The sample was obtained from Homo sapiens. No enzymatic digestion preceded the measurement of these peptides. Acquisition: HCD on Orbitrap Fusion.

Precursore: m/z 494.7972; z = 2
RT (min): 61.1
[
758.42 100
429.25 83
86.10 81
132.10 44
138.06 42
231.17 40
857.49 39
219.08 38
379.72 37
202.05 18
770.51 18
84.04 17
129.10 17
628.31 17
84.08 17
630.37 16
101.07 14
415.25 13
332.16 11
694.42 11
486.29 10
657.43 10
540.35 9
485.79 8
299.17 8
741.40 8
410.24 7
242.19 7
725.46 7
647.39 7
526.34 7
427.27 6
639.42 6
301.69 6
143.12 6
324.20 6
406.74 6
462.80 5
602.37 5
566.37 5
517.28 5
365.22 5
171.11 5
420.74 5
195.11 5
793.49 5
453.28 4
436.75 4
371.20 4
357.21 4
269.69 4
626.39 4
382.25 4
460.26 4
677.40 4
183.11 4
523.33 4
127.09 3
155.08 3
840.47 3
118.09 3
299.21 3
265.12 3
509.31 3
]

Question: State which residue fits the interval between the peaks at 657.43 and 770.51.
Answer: The match is leucine or isoleucine (L/I): gap 113.08, residue mass 113.08.

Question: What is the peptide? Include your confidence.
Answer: AM[Oxidation]IKGLQVL 99%

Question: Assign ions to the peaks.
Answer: Q-NH3 immonium (84.04) | K-NH3 immonium (84.08) | L/I immonium (86.10) | Q immonium (101.07) | y1 (132.10) | internal GL-CO (143.12) | b2-CH4SO (155.08) | internal GL (171.11) | b2 (219.08) | y2 (231.17) | internal IK (242.19) | internal GLQ (299.17) | internal IKG (299.21) | b3 (332.16) | b7-NH3²⁺ (371.20) | b7²⁺ (379.72) | b8-NH3²⁺ (420.74) | internal KGLQ (427.27) | b8²⁺ (429.25) | b5-CH4SO (453.28) | b4 (460.26) | p-CH4SO²⁺ (462.80) | p-H2O²⁺ (485.79) | p-NH3²⁺ (486.29) | b5 (517.28) | b6-CH4SO (566.37) | a6 (602.37) | b6 (630.37) | y6 (657.43) | b7-CH4SO (694.42) | b7-NH3 (741.40) | b7 (758.42) | y7 (770.51) | b8-CH4SO (793.49) | b8-NH3 (840.47) | b8 (857.49)

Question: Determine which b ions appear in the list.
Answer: b2, b3, b4, b5, b6, b7 and b8.

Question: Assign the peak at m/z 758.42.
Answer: Ion: b7. m/z: 758.42. Corresponds to the first 7 residues (AMIKGLQ), charge 1+.

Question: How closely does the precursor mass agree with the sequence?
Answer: The calculated m/z equals 494.7966; accordingly, the error equals +1.2 ppm.